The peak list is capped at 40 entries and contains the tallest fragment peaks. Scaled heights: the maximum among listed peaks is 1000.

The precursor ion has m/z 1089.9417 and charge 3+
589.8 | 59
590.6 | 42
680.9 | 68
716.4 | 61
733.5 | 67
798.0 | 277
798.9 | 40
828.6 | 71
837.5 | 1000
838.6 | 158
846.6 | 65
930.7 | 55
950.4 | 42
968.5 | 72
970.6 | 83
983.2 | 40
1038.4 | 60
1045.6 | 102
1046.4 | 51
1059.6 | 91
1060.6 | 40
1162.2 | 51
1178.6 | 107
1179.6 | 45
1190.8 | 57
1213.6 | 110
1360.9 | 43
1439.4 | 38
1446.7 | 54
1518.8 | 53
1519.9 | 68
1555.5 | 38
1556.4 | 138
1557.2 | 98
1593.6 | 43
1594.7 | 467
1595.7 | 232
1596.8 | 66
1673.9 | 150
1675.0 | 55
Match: [TMT6plex]-EK[TMT6plex]PSYDTEADPSEGLMNVLK[TMT6plex]K[TMT6plex]
Estimated confidence: near certain, 99%
Next best: nothing close
Elemental formula: C133[13C]16H243N29[15N]4O45S; Precursor error: +4.7 ppm; Share of listed intensity explained: 71%; Cleavages seen: 11 of 20; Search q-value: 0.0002; Order not shown by the fragments: K2-D6, T7-E8, A9-D10, P11-E13
Ion assignments:
589.8 | 59 b6²⁺
590.6 | 42 ?
680.9 | 68 y8²⁺
716.4 | 61 ?
733.5 | 67 y2
798.0 | 277 b10²⁺
798.9 | 40 ?
828.6 | 71 ?
837.5 | 1000 y11²⁺
838.6 | 158 ?
846.6 | 65 y3
930.7 | 55 y13²⁺
950.4 | 42 ?
968.5 | 72 ?
970.6 | 83 y20³⁺
983.2 | 40 b14²⁺
1038.4 | 60 ?
1045.6 | 102 y15²⁺ or b5-H2O
1046.4 | 51 ?
1059.6 | 91 y5
1060.6 | 40 y5 M+1
1162.2 | 51 b17²⁺
1178.6 | 107 b6
1179.6 | 45 b6 M+1
1190.8 | 57 y6
1213.6 | 110 ?
1360.9 | 43 y8
1439.4 | 38 ?
1446.7 | 54 ?
1518.8 | 53 ?
1519.9 | 68 ?
1555.5 | 38 ?
1556.4 | 138 ?
1557.2 | 98 ?
1593.6 | 43 ?
1594.7 | 467 b10
1595.7 | 232 b10 M+1
1596.8 | 66 ?
1673.9 | 150 y11
1675.0 | 55 y11 M+1

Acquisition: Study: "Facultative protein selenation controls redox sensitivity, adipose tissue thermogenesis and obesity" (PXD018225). The sample was prepared from Mus musculus. Peptides were produced with trypsin as the protease. Spectra from LTQ Orbitrap Velos, fragmentation method CID. MS2 resolution: low (0.5 m/z tolerance).